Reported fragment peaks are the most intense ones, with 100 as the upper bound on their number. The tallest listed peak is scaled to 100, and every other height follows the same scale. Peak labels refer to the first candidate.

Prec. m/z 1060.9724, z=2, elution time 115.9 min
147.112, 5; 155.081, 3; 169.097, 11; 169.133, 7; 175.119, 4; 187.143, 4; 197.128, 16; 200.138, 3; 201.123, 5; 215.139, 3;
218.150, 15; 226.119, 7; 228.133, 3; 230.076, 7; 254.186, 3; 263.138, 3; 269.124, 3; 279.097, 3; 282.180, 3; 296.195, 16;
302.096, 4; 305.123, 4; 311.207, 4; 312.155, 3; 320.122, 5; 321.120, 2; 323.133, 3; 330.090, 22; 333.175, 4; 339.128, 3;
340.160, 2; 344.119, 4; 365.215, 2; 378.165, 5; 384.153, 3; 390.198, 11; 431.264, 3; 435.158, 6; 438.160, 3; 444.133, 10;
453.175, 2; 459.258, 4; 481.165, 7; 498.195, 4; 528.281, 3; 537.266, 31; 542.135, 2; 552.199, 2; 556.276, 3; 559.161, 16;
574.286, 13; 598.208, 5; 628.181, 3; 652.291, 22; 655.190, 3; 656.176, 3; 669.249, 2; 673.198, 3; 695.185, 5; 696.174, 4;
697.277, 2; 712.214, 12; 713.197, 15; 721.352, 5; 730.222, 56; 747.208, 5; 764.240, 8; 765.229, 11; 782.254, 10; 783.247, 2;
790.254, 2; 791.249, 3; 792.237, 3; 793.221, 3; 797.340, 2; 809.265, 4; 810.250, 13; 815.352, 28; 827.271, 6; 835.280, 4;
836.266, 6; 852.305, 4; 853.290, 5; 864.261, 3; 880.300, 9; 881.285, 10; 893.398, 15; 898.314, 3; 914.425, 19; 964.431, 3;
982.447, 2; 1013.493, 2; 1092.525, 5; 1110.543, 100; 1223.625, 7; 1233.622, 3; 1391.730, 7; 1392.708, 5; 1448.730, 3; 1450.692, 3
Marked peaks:
147.112: y1
218.150: y2
333.175: y3
390.198: y4
537.266: y5
652.291: y6
815.352: y7
914.425: y8
1013.493: y9
1110.543: y10
1223.625: y11
1391.730: y13
1448.730: y14
330.090: b2
444.133: b3
559.161: b4
673.198: b5
730.222: b6
827.271: b7
898.314: b8
200.138: y2-H2O
201.123: y2-NH3
797.340: y7-H2O
1092.525: y10-H2O
542.135: b4-NH3
655.190: b5-H2O
656.176: b5-NH3
712.214: b6-H2O
713.197: b6-NH3
809.265: b7-H2O
810.250: b7-NH3
880.300: b8-H2O
881.285: b8-NH3
302.096: a2
155.081: int. GP
169.097: int. PA
169.133: int. PV-CO
197.128: int. PV
226.119: int. GPA
230.076: int. ND
263.138: int. VY
269.124: int. NGP
279.097: int. YD
282.180: int. PAI
296.195: int. PVV
320.122: int. DFG
340.160: int. NGPA
344.119: int. NDN
378.165: int. VYD
384.153: int. DNGP
459.258: int. PVVY
574.286: int. PVVYD
721.352: int. PVVYDF
First choice: C[Pyro-carbamidomethyl]WNDNGPAIPVVYDFGDAK
Assignment confidence: 0.75
Other contenders: none of these (0.25)
Observed mass: 2119.930 Da

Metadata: Protease for the digest: trypsin. Run on Q Exactive HF.